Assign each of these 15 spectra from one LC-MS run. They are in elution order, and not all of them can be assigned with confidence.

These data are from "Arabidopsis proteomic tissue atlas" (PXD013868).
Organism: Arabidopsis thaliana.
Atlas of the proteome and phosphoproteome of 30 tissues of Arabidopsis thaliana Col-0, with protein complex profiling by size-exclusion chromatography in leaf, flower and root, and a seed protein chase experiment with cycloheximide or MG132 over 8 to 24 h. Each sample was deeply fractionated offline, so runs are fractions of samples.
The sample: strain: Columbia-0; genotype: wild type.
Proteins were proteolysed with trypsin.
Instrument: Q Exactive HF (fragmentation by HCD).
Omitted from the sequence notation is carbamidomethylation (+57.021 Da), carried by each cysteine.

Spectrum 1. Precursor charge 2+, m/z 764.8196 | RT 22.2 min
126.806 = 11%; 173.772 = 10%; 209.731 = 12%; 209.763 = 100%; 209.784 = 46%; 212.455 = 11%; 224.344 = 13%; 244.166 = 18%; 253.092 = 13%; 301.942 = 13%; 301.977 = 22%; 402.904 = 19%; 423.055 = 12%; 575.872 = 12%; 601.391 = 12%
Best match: HDEQMAGSGEGDAPK
Confidence in the match: 60%
Other contenders: other (40%)
Ions assigned:
m/z 244.166: y2
m/z 253.092: b2

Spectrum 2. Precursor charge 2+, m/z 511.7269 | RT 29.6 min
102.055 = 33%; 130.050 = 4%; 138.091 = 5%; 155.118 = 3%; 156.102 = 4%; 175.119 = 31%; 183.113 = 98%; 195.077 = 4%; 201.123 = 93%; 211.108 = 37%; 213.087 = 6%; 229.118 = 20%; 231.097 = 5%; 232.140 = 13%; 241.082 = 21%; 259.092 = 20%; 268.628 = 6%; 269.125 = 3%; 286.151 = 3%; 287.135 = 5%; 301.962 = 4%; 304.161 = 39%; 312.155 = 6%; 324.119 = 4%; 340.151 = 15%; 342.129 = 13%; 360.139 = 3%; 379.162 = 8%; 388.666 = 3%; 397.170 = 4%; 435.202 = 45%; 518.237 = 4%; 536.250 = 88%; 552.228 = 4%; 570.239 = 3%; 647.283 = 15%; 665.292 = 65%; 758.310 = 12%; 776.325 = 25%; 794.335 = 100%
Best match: EVEETMER
Confidence in the match: 99%
Modified residues: none
Chemical formula: C40H67N11O18S
Intensity explained: 80%
Bond coverage: 6 of 7
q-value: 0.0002
Order not shown by the fragments: E1-V2
Ions assigned:
m/z 794.335: y6
m/z 201.123: a2
m/z 536.250: y4
m/z 665.292: y5
m/z 435.202: y3
m/z 304.161: y2
m/z 211.108: b2-18
m/z 102.055: a1
m/z 175.119: y1
m/z 776.325: y6-18
m/z 241.082: int. EE-18
m/z 229.118: b2
m/z 259.092: int. EE
m/z 340.151: b3-18
m/z 647.283: y5-18
m/z 342.129: int. EET-18
m/z 213.087: int. ET-18
m/z 268.628: y4^2
m/z 231.097: int. ET
m/z 287.135: y2-17
m/z 518.237: y4-18
m/z 360.139: int. EET
m/z 570.239: b5-18
m/z 286.151: y2-18
m/z 388.666: y6-18^2

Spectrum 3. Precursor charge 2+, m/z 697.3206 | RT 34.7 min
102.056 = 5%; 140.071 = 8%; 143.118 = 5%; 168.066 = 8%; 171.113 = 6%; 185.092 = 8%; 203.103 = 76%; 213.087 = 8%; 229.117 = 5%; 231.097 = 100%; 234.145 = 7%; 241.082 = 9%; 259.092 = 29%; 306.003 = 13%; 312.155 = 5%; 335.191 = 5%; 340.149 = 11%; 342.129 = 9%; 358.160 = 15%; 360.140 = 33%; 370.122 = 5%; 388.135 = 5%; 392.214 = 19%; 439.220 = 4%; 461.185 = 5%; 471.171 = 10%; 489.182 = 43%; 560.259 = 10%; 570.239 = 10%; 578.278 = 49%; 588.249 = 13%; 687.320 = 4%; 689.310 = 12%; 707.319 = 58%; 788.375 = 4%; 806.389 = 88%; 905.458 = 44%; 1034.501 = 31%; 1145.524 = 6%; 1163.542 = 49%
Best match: TEEEVVEGEGTSK
Confidence in the match: 99%
Modified residues: none
Chemical formula: C56H92N14O27
Intensity explained: 93%
Bond coverage: 9 of 12
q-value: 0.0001
Order not shown by the fragments: T1-E2, G8-E9, S12-K13
Ions assigned:
m/z 231.097: b2
m/z 806.389: y8
m/z 203.103: a2
m/z 707.319: y7
m/z 578.278: y6
m/z 1163.542: y11
m/z 905.458: y9
m/z 489.182: b4
m/z 360.140: b3
m/z 1034.501: y10
m/z 259.092: int. EE
m/z 392.214: y4
m/z 358.160: int. EEV
m/z 588.249: b5
m/z 689.310: y7-18
m/z 340.149: int. EEV-18
m/z 570.239: b5-18
m/z 560.259: a5
m/z 471.171: b4-18
m/z 241.082: int. EE-18
m/z 342.129: b3-18
m/z 213.087: b2-18
m/z 234.145: y2
m/z 1145.524: y11-18
m/z 370.122: int. EEE-18
m/z 388.135: int. EEE
m/z 102.056: E immonium
m/z 461.185: a4
m/z 229.117: int. EV
m/z 335.191: y3
m/z 788.375: y8-18
m/z 687.320: b6

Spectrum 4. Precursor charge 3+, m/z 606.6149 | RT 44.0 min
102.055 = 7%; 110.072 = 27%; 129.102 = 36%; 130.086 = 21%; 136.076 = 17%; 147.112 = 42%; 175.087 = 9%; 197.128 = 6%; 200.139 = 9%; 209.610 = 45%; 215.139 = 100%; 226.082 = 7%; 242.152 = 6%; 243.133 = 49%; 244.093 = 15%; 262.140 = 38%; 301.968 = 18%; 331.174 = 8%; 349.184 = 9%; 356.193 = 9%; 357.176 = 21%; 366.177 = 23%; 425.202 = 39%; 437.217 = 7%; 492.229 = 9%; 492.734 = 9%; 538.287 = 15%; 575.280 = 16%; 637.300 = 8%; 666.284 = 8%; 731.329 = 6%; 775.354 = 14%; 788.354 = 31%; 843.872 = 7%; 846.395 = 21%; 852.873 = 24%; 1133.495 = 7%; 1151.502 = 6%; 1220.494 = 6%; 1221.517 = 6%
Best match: IENLQSHDNNDIYDK
Confidence in the match: 99%
Modified residues: none
Chemical formula: C76H116N22O30
Intensity explained: 70%
Bond coverage: 8 of 14
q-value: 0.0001
Order not shown by the fragments: L4-S6, H7-D11
Ions assigned:
m/z 215.139: a2
m/z 243.133: b2
m/z 147.112: y1
m/z 425.202: y3
m/z 262.140: y2
m/z 129.102: y1-18
m/z 788.354: y13^2
m/z 110.072: H immonium
m/z 852.873: y14^2
m/z 130.086: y1-17
m/z 357.176: b3
m/z 136.076: Y immonium
m/z 538.287: y4
m/z 244.093: int. EN
m/z 356.193: int. NLQ
m/z 666.284: y11-17^2
m/z 843.872: y14-18^2
m/z 226.082: int. EN-18
m/z 1133.495: y9
m/z 102.055: E immonium
m/z 731.329: y12^2
m/z 242.152: int. LQ

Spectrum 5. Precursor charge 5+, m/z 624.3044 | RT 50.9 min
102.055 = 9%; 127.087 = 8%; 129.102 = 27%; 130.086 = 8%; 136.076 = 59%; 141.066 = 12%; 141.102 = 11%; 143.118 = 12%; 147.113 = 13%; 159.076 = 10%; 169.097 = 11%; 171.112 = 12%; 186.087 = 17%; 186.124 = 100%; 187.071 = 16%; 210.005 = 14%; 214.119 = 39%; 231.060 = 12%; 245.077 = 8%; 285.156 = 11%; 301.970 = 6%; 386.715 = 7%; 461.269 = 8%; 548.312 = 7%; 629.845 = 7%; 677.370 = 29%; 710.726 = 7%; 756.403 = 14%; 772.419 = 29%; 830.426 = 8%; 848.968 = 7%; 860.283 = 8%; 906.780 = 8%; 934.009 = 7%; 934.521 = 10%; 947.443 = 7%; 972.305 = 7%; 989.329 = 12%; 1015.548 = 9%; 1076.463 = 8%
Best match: NVADDDDDEVYGLGKPQKEEKPVDAATAK
Confidence in the match: 90%
Modified residues: none
Chemical formula: C132H209N35O52
Intensity explained: 78%
Bond coverage: 12 of 28
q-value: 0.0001
Order not shown by the fragments: N1-V2, G12-L13, G14-K15, P16-K21, P22-D24, A25-A28
Ions assigned:
m/z 186.124: a2
m/z 136.076: Y immonium
m/z 214.119: b2
m/z 677.370: y19^3
m/z 772.419: y8
m/z 129.102: y1-18
m/z 187.071: int. AD
m/z 756.403: y14^2
m/z 147.113: y1
m/z 989.329: b9
m/z 143.118: int. VA-28
m/z 231.060: int. DD
m/z 171.112: int. VA
m/z 285.156: b3
m/z 159.076: int. AD-28
m/z 102.055: E immonium
m/z 1015.548: y19^2
m/z 245.077: int. DE
m/z 461.269: y5
m/z 906.780: y25^3
m/z 860.283: b8
m/z 130.086: y1-17
m/z 972.305: b9-17
m/z 848.968: y16^2
m/z 934.009: y18^2
m/z 386.715: y8^2

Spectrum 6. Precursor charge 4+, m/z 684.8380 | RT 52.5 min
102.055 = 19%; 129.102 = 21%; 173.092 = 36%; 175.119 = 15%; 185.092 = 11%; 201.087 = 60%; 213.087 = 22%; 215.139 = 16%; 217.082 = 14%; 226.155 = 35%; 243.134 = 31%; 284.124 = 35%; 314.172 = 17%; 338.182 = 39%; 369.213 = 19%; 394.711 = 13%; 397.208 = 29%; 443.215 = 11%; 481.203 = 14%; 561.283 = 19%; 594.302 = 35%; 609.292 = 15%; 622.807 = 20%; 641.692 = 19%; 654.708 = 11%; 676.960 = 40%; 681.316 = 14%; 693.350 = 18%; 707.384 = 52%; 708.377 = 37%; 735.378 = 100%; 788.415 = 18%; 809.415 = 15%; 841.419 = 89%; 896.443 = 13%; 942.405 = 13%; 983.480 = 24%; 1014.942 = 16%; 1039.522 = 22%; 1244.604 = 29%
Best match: AELESEPDAIPDPKPETEPETKGEK
Confidence in the match: 90%
Modified residues: none
Chemical formula: C117H186N28O47
Intensity explained: 66%
Bond coverage: 9 of 24
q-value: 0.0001
Order not shown by the fragments: A1-E2, S5-E6, P7-A9, P11-D12, P13-K14, P15-E18, P19-K25
Ions assigned:
m/z 735.378: y13^2
m/z 841.419: y15^2
m/z 201.087: b2
m/z 173.092: a2
m/z 226.155: int. PK
m/z 284.124: int. PDA
m/z 243.134: int. EL
m/z 1244.604: y11
m/z 397.208: int. PDAI
m/z 213.087: int. PD
m/z 1039.522: y19^2
m/z 129.102: y1-18
m/z 622.807: y11^2
m/z 102.055: E immonium
m/z 561.283: y15^3
m/z 788.415: y7
m/z 693.350: y19^3
m/z 314.172: b3
m/z 215.139: int. EL-28
m/z 609.292: int. PDAIPD
m/z 217.082: int. ES
m/z 942.405: b9
m/z 394.711: y7^2
m/z 443.215: b4
m/z 185.092: int. PD-28

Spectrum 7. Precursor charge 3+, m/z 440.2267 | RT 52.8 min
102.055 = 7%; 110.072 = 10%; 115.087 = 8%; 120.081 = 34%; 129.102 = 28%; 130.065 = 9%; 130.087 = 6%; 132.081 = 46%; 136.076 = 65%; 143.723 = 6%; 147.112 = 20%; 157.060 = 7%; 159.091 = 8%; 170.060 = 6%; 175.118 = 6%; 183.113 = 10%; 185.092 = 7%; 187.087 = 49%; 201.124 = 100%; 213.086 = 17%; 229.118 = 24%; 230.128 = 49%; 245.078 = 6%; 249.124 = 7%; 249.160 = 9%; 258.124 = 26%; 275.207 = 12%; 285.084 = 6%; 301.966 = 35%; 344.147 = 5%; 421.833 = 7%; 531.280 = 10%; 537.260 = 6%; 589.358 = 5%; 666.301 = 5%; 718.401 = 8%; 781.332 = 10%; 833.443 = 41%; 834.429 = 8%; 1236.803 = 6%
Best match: AWDLDENTVKK
Confidence in the match: 99%
Modified residues: none
Chemical formula: C58H91N15O20
Intensity explained: 30%
Bond coverage: 6 of 10
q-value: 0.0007
Order not shown by the fragments: A1-W2, D3-L4, N7-V9
Ions assigned:
m/z 230.128: a2
m/z 833.443: y7
m/z 129.102: y1-18
m/z 258.124: b2
m/z 147.112: y1
m/z 275.207: y2
m/z 531.280: y9^2
m/z 718.401: y6
m/z 159.091: W immonium
m/z 102.055: E immonium
m/z 130.087: y1-17
m/z 589.358: y5
m/z 344.147: int. DLD

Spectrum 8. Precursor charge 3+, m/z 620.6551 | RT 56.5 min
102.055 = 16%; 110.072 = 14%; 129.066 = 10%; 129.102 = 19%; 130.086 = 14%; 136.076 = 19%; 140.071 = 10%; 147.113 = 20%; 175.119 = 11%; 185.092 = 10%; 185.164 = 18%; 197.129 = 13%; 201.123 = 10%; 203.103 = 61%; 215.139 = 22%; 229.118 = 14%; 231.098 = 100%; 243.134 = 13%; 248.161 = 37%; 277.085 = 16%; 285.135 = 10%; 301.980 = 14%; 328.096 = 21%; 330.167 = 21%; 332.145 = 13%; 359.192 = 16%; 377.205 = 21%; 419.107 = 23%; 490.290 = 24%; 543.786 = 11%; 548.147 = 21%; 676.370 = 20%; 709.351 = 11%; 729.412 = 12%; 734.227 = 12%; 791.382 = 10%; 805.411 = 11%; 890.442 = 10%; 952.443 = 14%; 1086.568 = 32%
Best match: TEVITETPVVEEEEKK
Confidence in the match: 90%
Modified residues: none
Chemical formula: C80H134N18O32
Intensity explained: 44%
Bond coverage: 7 of 15
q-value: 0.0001
Taxon: Arabidopsis thaliana
Order not shown by the fragments: T1-E2, T5-T7, P8-V9, E11-K15
Ions assigned:
m/z 231.098: b2
m/z 203.103: a2
m/z 1086.568: y9
m/z 330.167: b3
m/z 147.113: y1
m/z 129.102: y1-18
m/z 102.055: E immonium
m/z 130.086: y1-17
m/z 332.145: int. TET
m/z 543.786: y9^2
m/z 709.351: y12^2
m/z 890.442: y7
m/z 791.382: y6
Further peaks fit a co-eluting peptide: ECM(ox)EWLETK (2+, m/z 621.26): y2 248.161, y3 377.205, y4 490.290, y5 676.370, y6 805.411, y7 952.443

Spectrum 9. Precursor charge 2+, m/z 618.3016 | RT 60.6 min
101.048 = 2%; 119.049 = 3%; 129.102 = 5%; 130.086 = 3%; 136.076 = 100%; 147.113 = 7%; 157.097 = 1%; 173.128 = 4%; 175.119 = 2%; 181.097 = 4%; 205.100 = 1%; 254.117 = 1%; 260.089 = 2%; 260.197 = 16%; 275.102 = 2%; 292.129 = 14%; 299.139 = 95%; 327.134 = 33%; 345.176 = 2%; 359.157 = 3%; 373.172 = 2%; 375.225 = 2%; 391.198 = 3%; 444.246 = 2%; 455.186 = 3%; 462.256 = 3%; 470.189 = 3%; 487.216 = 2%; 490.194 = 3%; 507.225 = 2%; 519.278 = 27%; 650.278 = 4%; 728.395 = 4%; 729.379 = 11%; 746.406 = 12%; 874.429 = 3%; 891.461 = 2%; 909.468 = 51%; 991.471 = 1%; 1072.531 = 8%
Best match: YYYQVGSDLK
Confidence in the match: 99%
Modified residues: none
Chemical formula: C58H82N12O18
Intensity explained: 91%
Bond coverage: 8 of 9
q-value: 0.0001
Order not shown by the fragments: Q4-V5
Ions assigned:
m/z 136.076: Y immonium
m/z 299.139: a2
m/z 909.468: y8
m/z 327.134: b2
m/z 519.278: y5
m/z 260.197: y2
m/z 292.129: int. YQ
m/z 746.406: y7
m/z 729.379: y7-17
m/z 1072.531: y9
m/z 147.113: y1
m/z 129.102: y1-18
m/z 728.395: y7-18
m/z 130.086: y1-17
m/z 462.256: y4
m/z 359.157: int. VGSD
m/z 391.198: int. YQV
m/z 490.194: b3
m/z 375.225: y3
m/z 260.089: int. GSD
m/z 373.172: int. GSDL
m/z 891.461: y8-18
m/z 444.246: y4-18
m/z 157.097: int. VG

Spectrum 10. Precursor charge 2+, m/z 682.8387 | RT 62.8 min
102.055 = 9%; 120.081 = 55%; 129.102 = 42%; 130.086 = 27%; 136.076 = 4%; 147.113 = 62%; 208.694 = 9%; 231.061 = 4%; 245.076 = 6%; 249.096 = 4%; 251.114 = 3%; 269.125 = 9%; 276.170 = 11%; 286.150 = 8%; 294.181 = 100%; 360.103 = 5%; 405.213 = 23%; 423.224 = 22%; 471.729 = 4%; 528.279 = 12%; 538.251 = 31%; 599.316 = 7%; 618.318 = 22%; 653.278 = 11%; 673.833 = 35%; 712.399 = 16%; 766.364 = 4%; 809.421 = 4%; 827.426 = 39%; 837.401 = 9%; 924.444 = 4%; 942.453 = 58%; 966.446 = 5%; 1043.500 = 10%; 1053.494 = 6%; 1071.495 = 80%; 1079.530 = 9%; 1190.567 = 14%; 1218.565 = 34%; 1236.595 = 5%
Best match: ERLEAIDDEFK
Confidence in the match: 99%
Modified residues: none
Chemical formula: C59H93N15O22
Intensity explained: 97%
Bond coverage: 10 of 10
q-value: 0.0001
Order not shown by the fragments: none
Ions assigned:
m/z 294.181: y2
m/z 1071.495: b9
m/z 147.113: y1
m/z 942.453: b8
m/z 120.081: F immonium
m/z 129.102: y1-18
m/z 827.426: b7
m/z 673.833: prec-18^2
m/z 1218.565: b10
m/z 538.251: y4
m/z 130.086: y1-17
m/z 405.213: y3-18
m/z 618.318: y10^2
m/z 423.224: y3
m/z 712.399: b6
m/z 1190.567: a10
m/z 528.279: b4
m/z 653.278: y5
m/z 276.170: y2-18
m/z 1043.500: a9
m/z 102.055: a1
m/z 837.401: y7
m/z 269.125: b2-17
m/z 1079.530: y9
m/z 286.150: b2
m/z 599.316: b5
m/z 1053.494: b9-18
m/z 245.076: int. DE
m/z 360.103: int. DDE
m/z 966.446: y8
m/z 924.444: b8-18
m/z 471.729: b8^2
m/z 766.364: y6
m/z 231.061: int. DD
m/z 809.421: b7-18

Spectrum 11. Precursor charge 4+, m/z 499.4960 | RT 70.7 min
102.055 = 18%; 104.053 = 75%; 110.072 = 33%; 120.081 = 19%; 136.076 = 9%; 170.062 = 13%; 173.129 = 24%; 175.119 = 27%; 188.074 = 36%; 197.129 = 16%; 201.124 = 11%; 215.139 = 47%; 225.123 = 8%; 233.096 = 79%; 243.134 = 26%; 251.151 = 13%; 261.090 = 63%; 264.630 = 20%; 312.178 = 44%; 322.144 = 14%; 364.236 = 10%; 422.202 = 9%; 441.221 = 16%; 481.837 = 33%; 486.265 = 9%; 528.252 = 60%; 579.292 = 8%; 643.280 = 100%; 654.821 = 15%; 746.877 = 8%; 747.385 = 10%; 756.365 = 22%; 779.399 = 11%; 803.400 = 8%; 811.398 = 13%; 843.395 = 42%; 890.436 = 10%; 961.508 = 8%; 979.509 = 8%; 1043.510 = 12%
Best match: MELEALHQSLSIDSEHR
Confidence in the match: 99%
Modified residues: none
Chemical formula: C83H135N25O30S
Intensity explained: 81%
Bond coverage: 12 of 16
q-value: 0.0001
Order not shown by the fragments: M1-E2, A5-L6, H7-Q8, S9-L10
Ions assigned:
m/z 643.280: y5
m/z 233.096: a2
m/z 104.053: M immonium
m/z 261.090: b2
m/z 528.252: y4
m/z 215.139: int. EL-28
m/z 312.178: y2
m/z 843.395: y7
m/z 110.072: H immonium
m/z 175.119: y1
m/z 243.134: int. EL
m/z 173.129: int. SL-28
m/z 756.365: y6
m/z 264.630: y4^2
m/z 102.055: E immonium
m/z 441.221: y3
m/z 654.821: y11^2
m/z 322.144: y5^2
m/z 251.151: int. LH
m/z 811.398: y14^2
m/z 1043.510: y9
m/z 201.124: int. SL
m/z 747.385: y13^2 isotope
m/z 422.202: y7^2
m/z 225.123: int. EL-18
m/z 746.877: y13^2

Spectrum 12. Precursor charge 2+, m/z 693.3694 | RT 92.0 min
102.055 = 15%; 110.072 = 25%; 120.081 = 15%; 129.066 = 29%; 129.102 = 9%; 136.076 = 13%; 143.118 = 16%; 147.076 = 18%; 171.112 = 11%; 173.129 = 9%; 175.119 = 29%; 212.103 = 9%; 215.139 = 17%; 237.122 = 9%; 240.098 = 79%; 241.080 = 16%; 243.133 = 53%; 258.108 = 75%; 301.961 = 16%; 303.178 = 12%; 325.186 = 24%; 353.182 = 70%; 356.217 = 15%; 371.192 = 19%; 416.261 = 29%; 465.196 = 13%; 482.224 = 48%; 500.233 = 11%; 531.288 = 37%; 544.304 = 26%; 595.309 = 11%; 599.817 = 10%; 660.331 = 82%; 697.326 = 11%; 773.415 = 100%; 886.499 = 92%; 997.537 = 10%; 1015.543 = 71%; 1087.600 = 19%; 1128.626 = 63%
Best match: EQLELLEDLQR
Confidence in the match: 99%
Modified residues: none
Chemical formula: C59H100N16O22
Intensity explained: 77%
Bond coverage: 9 of 10
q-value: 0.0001
Order not shown by the fragments: E1-Q2
Ions assigned:
m/z 773.415: y6
m/z 886.499: y7
m/z 660.331: y5
m/z 240.098: b2-18
m/z 258.108: b2
m/z 1015.543: y8
m/z 353.182: b3-18
m/z 1128.626: y9
m/z 243.133: int. LE
m/z 482.224: b4-18
m/z 531.288: y4
m/z 416.261: y3
m/z 175.119: y1
m/z 371.192: b3
m/z 215.139: int. LE-28
m/z 241.080: b2-17
m/z 102.055: a1
m/z 356.217: int. LEL
m/z 303.178: y2
m/z 595.309: b5-18
m/z 500.233: b4
m/z 997.537: y8-18

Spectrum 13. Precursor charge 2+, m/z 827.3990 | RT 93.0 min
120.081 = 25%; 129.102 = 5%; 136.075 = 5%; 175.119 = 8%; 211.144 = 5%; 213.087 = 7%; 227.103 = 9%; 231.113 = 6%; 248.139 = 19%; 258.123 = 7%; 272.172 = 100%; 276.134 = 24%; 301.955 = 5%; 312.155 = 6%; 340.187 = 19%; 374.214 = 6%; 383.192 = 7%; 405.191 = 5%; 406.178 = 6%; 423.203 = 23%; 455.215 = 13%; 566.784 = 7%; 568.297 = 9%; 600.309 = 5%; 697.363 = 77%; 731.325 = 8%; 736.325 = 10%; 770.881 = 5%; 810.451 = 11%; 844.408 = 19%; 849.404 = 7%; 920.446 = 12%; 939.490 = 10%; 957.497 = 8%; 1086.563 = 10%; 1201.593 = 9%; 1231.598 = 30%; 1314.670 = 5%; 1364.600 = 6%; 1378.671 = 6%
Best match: QFFPDVAIGYEDPR
Confidence in the match: 99%
Modified residues: none
Chemical formula: C77H108N18O23
Intensity explained: 54%
Bond coverage: 7 of 13
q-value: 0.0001
Order not shown by the fragments: Q1-F2, P4-V6, G9-D12
Ions assigned:
m/z 272.172: y2
m/z 1231.598: y11
m/z 120.081: F immonium
m/z 276.134: b2
m/z 423.203: b3
m/z 248.139: a2
m/z 920.446: y8
m/z 736.325: y6
m/z 175.119: y1
m/z 213.087: int. PD
m/z 258.123: b2-18
m/z 849.404: y7
m/z 383.192: int. PDVA
m/z 1378.671: y12
m/z 312.155: int. PDV
m/z 406.178: b3-17
m/z 405.191: b3-18
m/z 136.075: Y immonium

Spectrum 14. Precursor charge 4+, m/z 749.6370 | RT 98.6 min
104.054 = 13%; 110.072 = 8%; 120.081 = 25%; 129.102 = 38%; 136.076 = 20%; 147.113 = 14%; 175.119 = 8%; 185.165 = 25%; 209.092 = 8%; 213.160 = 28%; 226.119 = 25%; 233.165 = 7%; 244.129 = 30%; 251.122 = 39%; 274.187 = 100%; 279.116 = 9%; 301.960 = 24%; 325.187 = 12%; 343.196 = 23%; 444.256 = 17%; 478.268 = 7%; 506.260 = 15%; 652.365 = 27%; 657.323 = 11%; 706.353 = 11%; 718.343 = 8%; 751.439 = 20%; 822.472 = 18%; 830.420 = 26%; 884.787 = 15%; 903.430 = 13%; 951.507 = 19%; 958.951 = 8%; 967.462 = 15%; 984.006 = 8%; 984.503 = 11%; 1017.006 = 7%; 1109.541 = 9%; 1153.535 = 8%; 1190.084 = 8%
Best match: unknown

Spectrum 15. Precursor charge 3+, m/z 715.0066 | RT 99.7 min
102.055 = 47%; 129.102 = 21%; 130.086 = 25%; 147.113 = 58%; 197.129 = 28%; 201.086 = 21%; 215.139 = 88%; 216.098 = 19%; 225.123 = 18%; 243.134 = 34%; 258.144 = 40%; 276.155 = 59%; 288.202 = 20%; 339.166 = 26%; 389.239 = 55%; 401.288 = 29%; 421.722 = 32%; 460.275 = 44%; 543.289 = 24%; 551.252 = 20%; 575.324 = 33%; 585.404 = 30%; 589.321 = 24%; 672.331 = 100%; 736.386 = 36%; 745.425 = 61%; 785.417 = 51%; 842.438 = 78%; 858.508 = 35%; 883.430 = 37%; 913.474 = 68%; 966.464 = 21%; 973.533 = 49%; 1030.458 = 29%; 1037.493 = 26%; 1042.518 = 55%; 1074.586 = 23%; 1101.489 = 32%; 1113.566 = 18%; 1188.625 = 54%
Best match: RGLTDELGAEAM(ox)M(ox)FEALEK
Confidence in the match: 99%
Modified residues: oxidation on M12 and oxidation on M13
Chemical formula: C90H147N23O33S2
Intensity explained: 71%
Bond coverage: 14 of 18
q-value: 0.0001
Order not shown by the fragments: R1-D5
Ions assigned:
m/z 672.331: b6
m/z 215.139: int. LT
m/z 842.438: b8
m/z 913.474: b9
m/z 276.155: y2
m/z 147.113: y1
m/z 389.239: y3
m/z 1042.518: b10
m/z 785.417: b7
m/z 102.055: E immonium
m/z 460.275: y4
m/z 258.144: y2-18
m/z 883.430: y7
m/z 736.386: y6
m/z 421.722: b8^2
m/z 1101.489: y9
m/z 1030.458: y8
m/z 197.129: int. LT-18
m/z 1037.493: y9-64
m/z 130.086: y1-17
m/z 543.289: b5
m/z 589.321: y5
m/z 966.464: y8-64
m/z 129.102: y1-18
m/z 201.086: int. AE
m/z 551.252: y9^2
Further peaks fit a co-eluting peptide: EINTDLGLWLEK (2+, m/z 715.88): b2 243.134, y6 745.425, y7 858.508, y8 973.533, y9 1074.586, y10 1188.625